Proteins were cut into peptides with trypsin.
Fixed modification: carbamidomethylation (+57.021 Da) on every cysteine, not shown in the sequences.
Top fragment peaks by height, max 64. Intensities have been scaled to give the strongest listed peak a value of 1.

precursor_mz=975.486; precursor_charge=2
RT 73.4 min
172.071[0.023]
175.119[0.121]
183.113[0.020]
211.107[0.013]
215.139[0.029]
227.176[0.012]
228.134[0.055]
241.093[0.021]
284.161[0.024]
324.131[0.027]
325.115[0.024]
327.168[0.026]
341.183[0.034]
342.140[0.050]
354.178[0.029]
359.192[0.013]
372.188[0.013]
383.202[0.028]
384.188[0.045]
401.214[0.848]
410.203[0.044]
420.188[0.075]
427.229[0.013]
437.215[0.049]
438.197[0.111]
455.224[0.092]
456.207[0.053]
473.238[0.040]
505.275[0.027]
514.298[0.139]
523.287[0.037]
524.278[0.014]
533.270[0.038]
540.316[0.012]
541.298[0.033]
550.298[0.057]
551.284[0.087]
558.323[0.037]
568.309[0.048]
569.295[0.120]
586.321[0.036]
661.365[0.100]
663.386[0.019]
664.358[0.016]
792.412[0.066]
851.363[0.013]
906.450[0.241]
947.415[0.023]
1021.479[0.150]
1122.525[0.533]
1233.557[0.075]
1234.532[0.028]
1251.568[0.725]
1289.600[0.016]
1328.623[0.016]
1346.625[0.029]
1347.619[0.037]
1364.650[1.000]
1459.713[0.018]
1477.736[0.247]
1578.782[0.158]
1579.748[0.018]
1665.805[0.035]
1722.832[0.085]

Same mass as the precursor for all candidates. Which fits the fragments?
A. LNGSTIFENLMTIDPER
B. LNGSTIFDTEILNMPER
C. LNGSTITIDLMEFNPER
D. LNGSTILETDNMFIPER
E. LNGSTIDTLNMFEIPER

Choice D, LNGSTILETDNMFIPER. b and y ions matched: 11 for A, 11 for B, 11 for C, 19 for D and 12 for E.

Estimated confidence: 99%
Labelled peaks: y1 = 175.119, y3 = 401.214, y4 = 514.298, y5 = 661.365, y6 = 792.412, y7 = 906.450, y8 = 1021.479, y9 = 1122.525, y10 = 1251.568, y11 = 1364.650, y12 = 1477.736, y13 = 1578.782, y14 = 1665.805, y15 = 1722.832, b2 = 228.134, b4 = 372.188, b5 = 473.238, b6 = 586.321, b12 = 1289.600, y3-H2O = 383.202, y3-NH3 = 384.188, y10-H2O = 1233.557, y10-NH3 = 1234.532, y11-NH3 = 1347.619, y12-H2O = 1459.713, b2-NH3 = 211.107, b4-H2O = 354.178, b5-H2O = 455.224, b5-NH3 = 456.207, b6-H2O = 568.309, b6-NH3 = 569.295, a6 = 558.323, int NG = 172.071, int TI = 215.139, int IL = 227.176, int GSTI = 359.192